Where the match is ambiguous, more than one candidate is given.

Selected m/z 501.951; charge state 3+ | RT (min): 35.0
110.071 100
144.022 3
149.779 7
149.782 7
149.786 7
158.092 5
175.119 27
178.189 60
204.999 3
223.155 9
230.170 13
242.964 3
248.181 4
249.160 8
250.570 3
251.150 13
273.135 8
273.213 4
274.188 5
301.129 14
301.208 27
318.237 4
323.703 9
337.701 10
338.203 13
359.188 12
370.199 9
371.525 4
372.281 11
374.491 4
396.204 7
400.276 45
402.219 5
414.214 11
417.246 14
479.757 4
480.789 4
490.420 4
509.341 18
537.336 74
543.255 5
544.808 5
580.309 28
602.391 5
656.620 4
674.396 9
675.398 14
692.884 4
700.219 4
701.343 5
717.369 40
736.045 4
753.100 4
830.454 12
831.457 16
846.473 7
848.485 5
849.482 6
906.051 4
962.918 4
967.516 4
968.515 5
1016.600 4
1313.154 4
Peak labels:
110.071: H immonium
158.092: y1-NH3
175.119: y1
223.155: internal HL-CO
230.170: whole tag
251.150: internal HL
273.135: internal HY-CO
273.213: a1
301.129: internal HY
301.208: b1
337.701: b4^2
359.188: y5^2
372.281: a2
400.276: b2
414.214: internal LHY
417.246: y3
509.341: a3
537.336: b3
543.255: internal HYIE
580.309: y4
674.396: b4
717.369: y5
830.454: y6
967.516: y7
Peptide: [TMT6plex]-AVHHLHYIER
Probability correct: 0.99
PTMs: a TMT 6/10/11-plex tag on the N-terminus; Matched intensity: 65%; Cleavages seen: 8 of 9; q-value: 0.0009; Observed mass: 1502.831 Da; Order not fixed by the main ion series: I8-E9

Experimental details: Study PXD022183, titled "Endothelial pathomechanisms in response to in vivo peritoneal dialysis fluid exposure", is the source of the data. Taxonomy: Homo sapiens. Digestion: trypsin. Acquisition: HCD on Q Exactive.